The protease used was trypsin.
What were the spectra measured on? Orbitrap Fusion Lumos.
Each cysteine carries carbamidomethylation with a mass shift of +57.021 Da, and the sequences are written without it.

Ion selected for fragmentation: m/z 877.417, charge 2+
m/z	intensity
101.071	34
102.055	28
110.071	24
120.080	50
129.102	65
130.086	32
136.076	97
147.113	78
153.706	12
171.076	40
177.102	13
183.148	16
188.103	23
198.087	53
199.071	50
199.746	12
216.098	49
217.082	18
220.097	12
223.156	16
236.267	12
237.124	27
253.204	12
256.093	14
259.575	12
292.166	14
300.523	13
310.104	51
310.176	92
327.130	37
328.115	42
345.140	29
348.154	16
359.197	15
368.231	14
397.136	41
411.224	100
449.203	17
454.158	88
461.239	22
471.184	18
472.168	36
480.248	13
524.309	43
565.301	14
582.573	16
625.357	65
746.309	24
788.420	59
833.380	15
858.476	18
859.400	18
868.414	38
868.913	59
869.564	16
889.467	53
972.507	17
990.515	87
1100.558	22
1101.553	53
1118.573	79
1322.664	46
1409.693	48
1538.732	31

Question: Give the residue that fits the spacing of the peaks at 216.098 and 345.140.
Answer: The two peaks differ by 129.042; this matches glutamate (E), residue mass 129.043.

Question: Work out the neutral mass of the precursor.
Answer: First m/z − 1.00728, then × 2: 1752.819 Da.

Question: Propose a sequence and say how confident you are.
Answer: QSESGFQTTYTLTYK - 0.99

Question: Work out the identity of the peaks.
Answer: 147.113 = y1+, 310.176 = y2+, 411.224 = y3+, 524.309 = y4+, 625.357 = y5+, 788.420 = y6+, 889.467 = y7+, 990.515 = y8+, 1118.573 = y9+, 1322.664 = y11+, 1409.693 = y12+, 1538.732 = y13+, 216.098 = b2+, 345.140 = b3+, 129.102 = y1-H2O+, 130.086 = y1-NH3+, 292.166 = y2-H2O+, 972.507 = y8-H2O+, 1100.558 = y9-H2O+, 1101.553 = y9-NH3+, 198.087 = b2-H2O+, 199.071 = b2-NH3+, 327.130 = b3-H2O+, 328.115 = b3-NH3+, 471.184 = b5-H2O+, 472.168 = b5-NH3+, 746.309 = b7-H2O+, 101.071 = a1+, 188.103 = a2+, 868.414 = p-H2O++, 868.913 = p-NH3++, 217.082 = internal-SE, 102.055 = Imm-E, 120.080 = Imm-F, 136.076 = Imm-Y

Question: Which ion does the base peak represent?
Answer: The identity of the m/z 411.224 peak is y3+: the last 3 residues (TYK), charge 1+.

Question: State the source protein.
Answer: Uncharacterized protein (CTM46_08640, A0A2D3LLM4), residues 152 to 166 (other genes whose proteins hold it: 11).